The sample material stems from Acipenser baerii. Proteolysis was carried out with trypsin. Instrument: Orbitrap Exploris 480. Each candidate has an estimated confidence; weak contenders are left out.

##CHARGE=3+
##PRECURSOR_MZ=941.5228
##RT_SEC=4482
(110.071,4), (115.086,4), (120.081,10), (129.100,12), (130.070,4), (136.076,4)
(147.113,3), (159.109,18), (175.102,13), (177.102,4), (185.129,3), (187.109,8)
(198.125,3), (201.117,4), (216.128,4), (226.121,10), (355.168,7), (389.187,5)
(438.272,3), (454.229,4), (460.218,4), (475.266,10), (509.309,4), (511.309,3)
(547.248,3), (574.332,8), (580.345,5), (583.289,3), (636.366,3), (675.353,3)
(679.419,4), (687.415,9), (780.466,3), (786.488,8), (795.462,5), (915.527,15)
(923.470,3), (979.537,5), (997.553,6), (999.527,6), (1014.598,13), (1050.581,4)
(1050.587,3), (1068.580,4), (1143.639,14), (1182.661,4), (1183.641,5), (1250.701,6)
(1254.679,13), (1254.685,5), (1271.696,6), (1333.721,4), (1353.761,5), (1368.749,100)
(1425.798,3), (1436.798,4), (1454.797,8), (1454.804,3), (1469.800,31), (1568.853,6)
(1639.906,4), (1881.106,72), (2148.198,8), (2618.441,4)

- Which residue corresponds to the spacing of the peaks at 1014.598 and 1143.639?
  The gap amounts to 129.041; the matching residue is glutamate (E) at residue mass 129.043.

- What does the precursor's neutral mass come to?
  The value is 2821.547 Da, the product of (m/z − 1.00728) and 3.

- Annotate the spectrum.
  y4 = 475.266, y5 = 574.332, y6 = 687.415, y7 = 786.488, y8 = 915.527, y9 = 1014.598, y10 = 1143.639, y11 = 1271.696, y12 = 1368.749, y13 = 1469.800, y14 = 1568.853, y15 = 1639.906, y19++ = 997.553, y21 = 2148.198, b2 = 187.109, b3 = 389.187, b4 = 460.218, b5 = 547.248, b6 = 675.353, b10 = 999.527, b12 = 1183.641, b13 = 1254.685, b14 = 1353.761, b15 = 1454.797, b21++ = 1068.580, y11-NH3 = 1254.679, y25-H2O = 2618.441, b15-H2O = 1436.798, internal LA = 185.129, internal PQ-CO = 198.125, internal PQ = 226.121, internal PGGLL = 438.272, internal PQEV = 454.229, internal PGGLLA = 509.309

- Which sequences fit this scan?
  SVW[Oxidation]ASKPGGLLAAVTPQEVEVLVGKDR, 90%